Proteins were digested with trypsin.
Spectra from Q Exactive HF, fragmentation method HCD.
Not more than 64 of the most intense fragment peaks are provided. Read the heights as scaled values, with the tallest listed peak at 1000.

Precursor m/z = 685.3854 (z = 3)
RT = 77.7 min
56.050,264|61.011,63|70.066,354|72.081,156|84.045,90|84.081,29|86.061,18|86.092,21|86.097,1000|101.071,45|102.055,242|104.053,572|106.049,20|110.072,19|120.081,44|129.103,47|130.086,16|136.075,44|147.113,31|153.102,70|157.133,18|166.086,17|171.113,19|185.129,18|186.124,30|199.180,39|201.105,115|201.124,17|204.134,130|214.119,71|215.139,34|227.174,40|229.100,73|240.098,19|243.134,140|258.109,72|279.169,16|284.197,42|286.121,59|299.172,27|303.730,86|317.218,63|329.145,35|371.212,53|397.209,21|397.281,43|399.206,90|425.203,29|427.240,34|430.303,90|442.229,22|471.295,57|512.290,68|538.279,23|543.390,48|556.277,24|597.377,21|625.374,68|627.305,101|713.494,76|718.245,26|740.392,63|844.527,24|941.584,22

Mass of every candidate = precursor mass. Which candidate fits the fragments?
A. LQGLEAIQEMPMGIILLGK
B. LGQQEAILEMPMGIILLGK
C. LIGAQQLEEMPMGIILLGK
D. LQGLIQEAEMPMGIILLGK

B, namely LGQQEAILEMPMGIILLGK. Matching b and y ions: 10 for A, 14 for B, 11 for C and 10 for D.

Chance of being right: 99%
Fragment matches: 86.097 L/I immonium | 104.053 M immonium | 70.066 P immonium | 102.055 E immonium | 243.134 int LE | 204.134 y2 | 201.105 int MP-CO | 627.305 b6 | 84.045 E-H2O immonium | 430.303 y4 | 399.206 int PMGI | 713.494 y7 | 229.100 int MP | 258.109 int QE | 153.102 b2-H2O | 512.290 int PMGII | 625.374 int PMGIIL | 317.218 y3 | 740.392 b7 | 286.121 int PMG | 471.295 y9++ | 543.390 y5 | 129.103 y1-H2O | 101.071 Q immonium | 397.281 int GIIL | 284.197 int GII | 227.174 int IL | 199.180 int IL-CO | 329.145 int QEA | 215.139 int LE-CO | 147.113 y1 | 186.124 y2-H2O | 84.081 K-NH3 immonium | 299.172 b3 | 844.527 y8 | 556.277 b5 | 442.229 int QEAI | 941.584 y9 | 171.113 b2 | 240.098 int QE-H2O | 157.133 int AI-CO | 185.129 int AI | 130.086 y1-NH3